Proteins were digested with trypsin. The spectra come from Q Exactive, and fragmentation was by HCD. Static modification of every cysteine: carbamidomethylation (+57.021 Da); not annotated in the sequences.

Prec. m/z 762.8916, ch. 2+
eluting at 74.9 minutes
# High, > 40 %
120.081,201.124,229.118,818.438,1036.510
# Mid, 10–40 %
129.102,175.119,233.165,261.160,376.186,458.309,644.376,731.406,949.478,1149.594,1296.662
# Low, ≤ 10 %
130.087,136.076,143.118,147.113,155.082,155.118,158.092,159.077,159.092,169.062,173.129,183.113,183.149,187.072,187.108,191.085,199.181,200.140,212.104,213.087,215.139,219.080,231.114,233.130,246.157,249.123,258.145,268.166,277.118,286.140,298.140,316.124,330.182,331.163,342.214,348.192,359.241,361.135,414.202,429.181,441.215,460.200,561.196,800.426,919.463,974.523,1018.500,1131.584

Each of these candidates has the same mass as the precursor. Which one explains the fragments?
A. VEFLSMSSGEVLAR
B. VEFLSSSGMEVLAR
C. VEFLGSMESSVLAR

Result: A, VEFLSMSSGEVLAR.

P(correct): 99%
Annotated peaks: 120.08 F immonium; 158.09 y1-NH3; 159.08 GE-CO internal; 169.06 GE-H2O internal; 175.12 y1; 187.07 GE internal; 191.09 SM-CO internal; 201.12 a2; 219.08 SM internal; 229.12 b2; 233.17 FL-CO internal; 246.16 y2; 249.12 EF-CO internal; 261.16 FL internal; 277.12 EF internal; 286.14 GEV internal; 342.21 y3-NH3; 348.19 a3; 359.24 y3; 361.14 SSGE internal; 376.19 b3; 458.31 y4; 644.38 y6; 731.41 y7; 800.43 y8-H2O; 818.44 y8; 949.48 y9; 1018.50 y10-H2O; 1036.51 y10; 1131.58 y11-H2O; 1149.59 y11; 1296.66 y12